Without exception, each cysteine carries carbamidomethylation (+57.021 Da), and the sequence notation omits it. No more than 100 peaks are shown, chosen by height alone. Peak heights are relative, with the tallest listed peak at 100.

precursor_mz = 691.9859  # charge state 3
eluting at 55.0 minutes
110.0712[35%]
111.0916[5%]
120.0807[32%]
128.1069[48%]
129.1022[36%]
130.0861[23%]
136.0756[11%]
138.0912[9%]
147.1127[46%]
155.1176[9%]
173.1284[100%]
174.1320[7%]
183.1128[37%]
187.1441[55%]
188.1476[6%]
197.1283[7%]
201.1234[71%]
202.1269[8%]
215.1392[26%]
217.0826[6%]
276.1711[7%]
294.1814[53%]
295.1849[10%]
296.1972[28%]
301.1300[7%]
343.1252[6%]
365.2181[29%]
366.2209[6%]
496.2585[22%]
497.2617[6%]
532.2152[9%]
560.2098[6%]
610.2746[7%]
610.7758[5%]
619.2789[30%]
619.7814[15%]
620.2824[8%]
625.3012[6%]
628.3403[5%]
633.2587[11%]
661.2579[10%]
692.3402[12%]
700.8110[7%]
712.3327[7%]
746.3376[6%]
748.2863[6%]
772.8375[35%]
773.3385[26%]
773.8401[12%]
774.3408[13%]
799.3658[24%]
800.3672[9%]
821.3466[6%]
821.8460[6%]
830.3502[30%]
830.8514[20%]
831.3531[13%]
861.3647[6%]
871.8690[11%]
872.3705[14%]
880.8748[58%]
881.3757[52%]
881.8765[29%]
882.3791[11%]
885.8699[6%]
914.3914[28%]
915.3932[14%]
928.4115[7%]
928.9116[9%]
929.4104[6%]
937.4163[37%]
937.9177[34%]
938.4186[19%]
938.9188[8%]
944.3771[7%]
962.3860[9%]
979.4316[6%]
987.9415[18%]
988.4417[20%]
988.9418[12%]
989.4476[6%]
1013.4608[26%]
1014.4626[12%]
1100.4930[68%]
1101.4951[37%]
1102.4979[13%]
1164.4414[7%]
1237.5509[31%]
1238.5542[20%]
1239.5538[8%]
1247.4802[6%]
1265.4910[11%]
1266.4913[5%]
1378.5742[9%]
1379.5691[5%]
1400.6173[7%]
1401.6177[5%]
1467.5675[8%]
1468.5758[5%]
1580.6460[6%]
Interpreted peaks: 173.13: a2, 201.12: b2, 1100.49: y10, 880.87: y16^2, 187.14: int TL-CO, 294.18: y2, 881.38: y16^2 13C, 147.11: y1, 183.11: y3^2, 937.42: y17^2, 1101.50: y10 13C, 129.10: y1-H2O, 772.84: y14^2, 110.07: imm. H, 937.92: y17^2 13C, 120.08: imm. F, 1237.55: y11, 830.35: y15^2, 619.28: y11^2, 365.22: y3, 881.88: y16^2 13C2, 914.39: y8, 296.20: b3-H2O, 1013.46: y9, 773.34: y14^2 13C, 215.14: int TL, 799.37: y7, 130.09: y1-NH3, 496.26: y4, 1238.55: y11 13C, 988.44: y18^2 13C, 830.85: y15^2 13C, 938.42: y17^2 13C2, 987.94: y18^2, 619.78: y11^2 13C, 915.39: y8 13C, 872.37: y16-H2O^2 13C, 1102.50: y10 13C2, 831.35: y15^2 13C2, 774.34: y14^2 13C3, 773.84: y14^2 13C2, 1014.46: y9 13C, 988.94: y18^2 13C2, 871.87: y16-H2O^2, 136.08: imm. Y, 882.38: y16^2 13C3, 295.18: y2 13C, 800.37: y7 13C, 928.91: y17-NH3^2, 1239.55: y11 13C2, 202.13: b2 13C, 620.28: y11^2 13C2, 938.92: y17^2 13C3, 276.17: y2-H2O, 174.13: a2 13C, 610.27: y11-H2O^2, 700.81: y12^2, 301.13: int YH, 712.33: y6, 197.13: int TL-H2O, 1400.62: y12, 928.41: y17-H2O^2, 497.26: y4 13C, 989.45: y18^2 13C3, 366.22: y3 13C, 979.43: y18-NH3^2, 217.08: int TD, 821.35: y15-H2O^2, 625.30: y5, 188.15: int TL-CO 13C, 929.41: y17-NH3^2 13C, 821.85: y15-H2O^2 13C, 610.78: y11-H2O^2 13C, 1401.62: y12 13C
Proposed sequence: VTLTDGSYHSVDSSEMAFK
Confidence: 0.99
Calculated mass: 2072.9361 Da
Backbone bonds with an ion: 17 of 18
Neutral mass: 2072.936 Da
Order not fixed by the main ion series: G6-S7

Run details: The digestion used trypsin. MS instrument: Orbitrap Exploris 480 | fragmentation: HCD.